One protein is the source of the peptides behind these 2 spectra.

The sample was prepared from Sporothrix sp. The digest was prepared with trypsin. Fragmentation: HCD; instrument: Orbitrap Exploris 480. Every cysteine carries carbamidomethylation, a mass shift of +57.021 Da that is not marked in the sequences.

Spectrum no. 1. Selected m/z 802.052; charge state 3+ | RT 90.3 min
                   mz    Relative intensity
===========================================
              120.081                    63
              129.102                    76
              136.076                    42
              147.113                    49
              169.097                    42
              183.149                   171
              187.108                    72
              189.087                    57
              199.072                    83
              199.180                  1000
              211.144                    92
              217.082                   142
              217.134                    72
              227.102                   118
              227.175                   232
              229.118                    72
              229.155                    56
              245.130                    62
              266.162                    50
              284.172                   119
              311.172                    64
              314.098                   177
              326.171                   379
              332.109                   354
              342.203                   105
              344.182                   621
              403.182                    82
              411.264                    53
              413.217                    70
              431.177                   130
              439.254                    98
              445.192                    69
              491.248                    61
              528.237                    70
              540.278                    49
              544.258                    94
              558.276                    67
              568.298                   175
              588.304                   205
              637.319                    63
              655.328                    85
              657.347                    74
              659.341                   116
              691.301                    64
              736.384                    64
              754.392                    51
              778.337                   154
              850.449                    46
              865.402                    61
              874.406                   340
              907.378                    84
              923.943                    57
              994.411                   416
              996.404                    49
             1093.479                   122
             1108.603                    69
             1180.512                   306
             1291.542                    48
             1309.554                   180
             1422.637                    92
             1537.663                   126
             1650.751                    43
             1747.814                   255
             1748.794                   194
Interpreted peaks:
147.113: y(1)+ +K
284.172: y(2)+ +H
413.217: y(3)+ +E
528.237: y(4)+ +D
691.301: y(5)+ +Y
778.337: y(6)+ +S
907.378: y(7)+ +E
994.411: y(8)+ +S
1093.479: y(9)+ +V
1180.512: y(10)+ +S
1309.554: y(11)+ +E
1422.637: y(12)+ +L
1537.663: y(13)+ +D
1650.751: y(14)+ +L
1747.814: y(15)+ +P
874.406: y(15)++
923.943: y(16)++ +V
558.276: b(5)+
657.347: b(6)+ +V
754.392: b(7)+ +P
129.102: y(1)-H2O+
266.162: y(2)-H2O+
445.192: y(7)-H2O++
1291.542: y(11)-H2O+
865.402: y(15)-H2O++
736.384: b(7)-H2O+
326.171: int(EVP)
342.203: int(LDL)
403.182: int(ESVS)
439.254: int(EVPL)
568.298: int(PLDLE)
655.328: int(PLDLES)
136.076: immonium Y
Call: LVDTEVPLDLESVSESYDEHK (99%)

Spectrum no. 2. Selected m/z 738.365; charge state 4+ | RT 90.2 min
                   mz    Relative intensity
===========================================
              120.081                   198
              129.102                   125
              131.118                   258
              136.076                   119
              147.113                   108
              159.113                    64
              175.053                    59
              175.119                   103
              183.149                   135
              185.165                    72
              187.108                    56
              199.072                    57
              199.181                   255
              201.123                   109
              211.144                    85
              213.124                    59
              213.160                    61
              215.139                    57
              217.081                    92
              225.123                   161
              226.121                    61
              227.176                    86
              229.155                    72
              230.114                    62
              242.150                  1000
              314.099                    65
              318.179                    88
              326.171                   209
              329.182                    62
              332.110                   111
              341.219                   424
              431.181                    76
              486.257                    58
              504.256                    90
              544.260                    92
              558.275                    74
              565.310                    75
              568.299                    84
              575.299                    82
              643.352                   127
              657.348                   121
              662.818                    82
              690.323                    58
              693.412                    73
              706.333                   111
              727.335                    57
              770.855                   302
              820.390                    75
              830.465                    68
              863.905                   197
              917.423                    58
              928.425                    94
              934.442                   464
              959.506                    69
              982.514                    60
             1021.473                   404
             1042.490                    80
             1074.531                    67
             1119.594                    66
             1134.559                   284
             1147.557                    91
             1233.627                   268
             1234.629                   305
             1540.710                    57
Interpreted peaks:
175.119: y(1)+ +R
565.310: y(4)+ +NIY
693.412: y(5)+ +K
830.465: y(6)+ +H
959.506: y(7)+ +E
1074.531: y(8)+ +D
662.818: y(10)++ +SY
727.335: y(11)++ +E
1540.710: y(12)+ +S
770.855: y(12)++
820.390: y(13)++ +V
863.905: y(14)++ +S
928.425: y(15)++ +E
1042.490: y(17)++ +DL
1147.557: y(19)++ +PL
213.160: b(2)+ +LV
558.275: b(5)+ +DTE
657.348: b(6)+ +V
982.514: b(9)+ +PLD
185.165: a(2)+
326.171: int(EVP)
568.299: int(PLDLE)
136.076: immonium Y
Call: LVDTEVPLDLESVSESYDEHKNIYR (99%)

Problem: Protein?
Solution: Beta subunit of fatty acid synthetase (FAS1_2, A0ABP0B1J6, Sporothrix eucalyptigena).